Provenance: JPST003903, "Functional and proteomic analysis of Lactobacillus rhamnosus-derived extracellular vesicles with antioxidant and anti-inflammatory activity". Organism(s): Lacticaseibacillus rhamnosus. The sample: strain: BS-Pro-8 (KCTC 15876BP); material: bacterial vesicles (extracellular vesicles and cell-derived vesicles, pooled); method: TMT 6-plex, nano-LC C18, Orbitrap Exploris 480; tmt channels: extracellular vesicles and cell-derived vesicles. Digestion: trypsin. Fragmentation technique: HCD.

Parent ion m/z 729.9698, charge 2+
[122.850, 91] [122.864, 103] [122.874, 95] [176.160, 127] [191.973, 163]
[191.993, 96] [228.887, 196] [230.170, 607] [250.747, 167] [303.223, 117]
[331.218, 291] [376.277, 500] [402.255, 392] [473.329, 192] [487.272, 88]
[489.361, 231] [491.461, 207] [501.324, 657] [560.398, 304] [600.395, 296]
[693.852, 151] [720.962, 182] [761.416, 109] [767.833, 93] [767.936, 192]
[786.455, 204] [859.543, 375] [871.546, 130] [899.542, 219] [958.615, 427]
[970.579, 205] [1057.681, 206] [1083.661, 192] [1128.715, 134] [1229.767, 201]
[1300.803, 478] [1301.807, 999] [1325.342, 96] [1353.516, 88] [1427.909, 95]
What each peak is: 230.17 intact tag, 303.22 a1+, 331.22 b1+, 376.28 y1+, 402.26 b2+, 473.33 a3+, 489.36 y2+, 501.32 b3+, 560.40 y3+, 600.40 b4+, 720.96 precursor-H2O++, 786.46 b6+, 859.54 y6+, 871.55 a7+, 899.54 b7+, 958.62 y7+, 970.58 b8+, 1057.68 y8+, 1083.66 b9+, 1128.72 y9+
Putative peptide: [+229.1629]-TAVVEGLALK[+229.1629]
Match confidence: 99%
Mass error: +1.9 ppm
Share of listed intensity explained: 60%
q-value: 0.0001
Precursor neutral mass: 1457.925 Da